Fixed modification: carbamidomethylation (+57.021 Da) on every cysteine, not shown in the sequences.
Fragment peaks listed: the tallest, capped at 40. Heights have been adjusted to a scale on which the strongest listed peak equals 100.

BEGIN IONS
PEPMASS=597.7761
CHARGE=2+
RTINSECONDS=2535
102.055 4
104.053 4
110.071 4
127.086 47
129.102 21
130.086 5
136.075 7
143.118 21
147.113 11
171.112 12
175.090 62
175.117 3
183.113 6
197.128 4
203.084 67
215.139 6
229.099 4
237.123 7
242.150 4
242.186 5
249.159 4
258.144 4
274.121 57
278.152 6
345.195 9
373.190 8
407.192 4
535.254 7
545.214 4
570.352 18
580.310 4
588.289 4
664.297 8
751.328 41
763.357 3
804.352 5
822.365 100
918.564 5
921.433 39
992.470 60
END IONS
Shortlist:
1. AMAVASEQEMK (near certain)
Theoretical neutral mass: 1193.5420 Da
Error: -3.7 ppm
Share of listed intensity explained: 80%
Order not fixed by the main ion series: A1-M2
Fragment annotation: E immonium (102.06), M immonium (104.05), y1-H2O (129.10), y1-NH3 (130.09), internal-AV-CO (143.12), y1 (147.11), internal-AV (171.11), a2 (175.09), b2 (203.08), internal-AVA (242.15), internal-VAS (258.14), b3 (274.12), y2 (278.15), a4 (345.20), b4 (373.19), y3 (407.19), y4 (535.25), y5 (664.30), y6 (751.33), y7-H2O (804.35), y7 (822.37), y8 (921.43), y9 (992.47)

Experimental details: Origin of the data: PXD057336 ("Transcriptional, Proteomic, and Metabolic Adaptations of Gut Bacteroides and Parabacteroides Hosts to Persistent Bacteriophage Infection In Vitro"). For digestion, trypsin was used. Which instrument and fragmentation? Orbitrap Exploris 480 and HCD.